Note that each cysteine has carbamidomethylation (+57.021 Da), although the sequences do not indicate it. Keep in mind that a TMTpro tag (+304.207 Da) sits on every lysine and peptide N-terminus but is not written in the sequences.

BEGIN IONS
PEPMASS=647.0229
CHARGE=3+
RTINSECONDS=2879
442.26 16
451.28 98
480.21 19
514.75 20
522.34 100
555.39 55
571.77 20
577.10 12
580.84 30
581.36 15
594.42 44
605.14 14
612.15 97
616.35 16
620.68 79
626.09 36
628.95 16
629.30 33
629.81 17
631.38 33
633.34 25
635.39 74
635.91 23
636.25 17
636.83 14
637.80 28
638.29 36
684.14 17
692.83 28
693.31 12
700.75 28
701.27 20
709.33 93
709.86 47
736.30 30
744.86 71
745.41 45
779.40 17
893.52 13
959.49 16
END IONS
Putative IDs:
  HLPSGYSNEQAK, 99%
Modified residues: only the fixed ones
Chemical formula: C73[13C]14H137N19[15N]4O26
Calculated mass: 1938.0456 Da
Explained intensity: 42%
Cleavages seen: 7 of 11
Taxon: Streptomyces formicae
Measured neutral mass: 1938.047 Da
Peak assignments: y(1) at 451.28, y(2) at 522.34, y(4) at 779.40, y(5) at 893.52, y(10)²⁺ at 692.83, b(1) at 442.26, b(2) at 555.39, b(6) at 959.49, b(6)²⁺ at 480.21, b(8)²⁺ at 580.84, b(10)²⁺ at 709.33, b(11)²⁺ at 744.86, y(3)-NH3 at 633.34, b(7)-H2O²⁺ at 514.75

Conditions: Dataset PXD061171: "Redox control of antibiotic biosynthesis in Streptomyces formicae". Species of origin: Streptomyces formicae. Recorded for this sample: material: whole-cell biomass; medium: SFM agar; time: 5 days growth. Digestion protease: trypsin. Instrument used: Orbitrap Eclipse. Fragmentation used: CID. The fragment scans are low resolution (about ±0.5 m/z).